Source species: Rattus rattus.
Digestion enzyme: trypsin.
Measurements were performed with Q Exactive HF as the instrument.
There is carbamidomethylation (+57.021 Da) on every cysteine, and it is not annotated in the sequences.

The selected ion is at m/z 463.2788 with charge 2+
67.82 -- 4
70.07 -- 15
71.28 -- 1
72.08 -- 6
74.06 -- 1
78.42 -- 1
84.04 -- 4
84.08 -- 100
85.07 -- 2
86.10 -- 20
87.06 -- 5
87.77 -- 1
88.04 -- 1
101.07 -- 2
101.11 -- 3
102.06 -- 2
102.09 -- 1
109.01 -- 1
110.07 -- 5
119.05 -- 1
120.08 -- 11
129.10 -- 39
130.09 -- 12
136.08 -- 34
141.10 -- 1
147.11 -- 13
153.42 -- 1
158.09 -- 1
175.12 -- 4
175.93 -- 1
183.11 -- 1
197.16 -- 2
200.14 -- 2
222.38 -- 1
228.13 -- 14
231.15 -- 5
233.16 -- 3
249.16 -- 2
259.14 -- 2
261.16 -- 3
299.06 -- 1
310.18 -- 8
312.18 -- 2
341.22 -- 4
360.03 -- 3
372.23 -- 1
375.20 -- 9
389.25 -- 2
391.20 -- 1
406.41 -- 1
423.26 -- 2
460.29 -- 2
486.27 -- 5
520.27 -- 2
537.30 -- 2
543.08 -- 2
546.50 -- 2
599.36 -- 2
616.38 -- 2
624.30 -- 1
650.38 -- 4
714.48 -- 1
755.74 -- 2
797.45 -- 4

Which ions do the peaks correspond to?
84.08 [immonium K-NH3], 129.10 [y1-H2O], 136.08 [immonium Y], 86.10 [immonium L/I], 147.11 [y1], 130.09 [y1-NH3], 120.08 [immonium F], 375.20 [internal-FLN], 310.18 [y2], 486.27 [b4-NH3], 87.06 [immonium N], 650.38 [y5], 797.45 [y6], 341.22 [internal-LNL], 101.11 [a1], 423.26 [y3], 520.27 [y4-NH3], 537.30 [y4], 599.36 [b5-NH3], 259.14 [b2-NH3], 389.25 [b3], 616.38 [b5], 372.23 [b3-NH3]

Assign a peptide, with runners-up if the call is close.
* KFLNLYK, 99%

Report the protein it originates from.
Eosinophil peroxidase (Epx, D3ZSY4, Rattus norvegicus), residues 602 to 608.

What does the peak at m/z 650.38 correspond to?
Ion: y5. m/z: 650.38. Corresponds to the last 5 residues (LNLYK), charge 1+.

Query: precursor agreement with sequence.
m/z calculated: 463.2789. Resulting error: -0.3 ppm.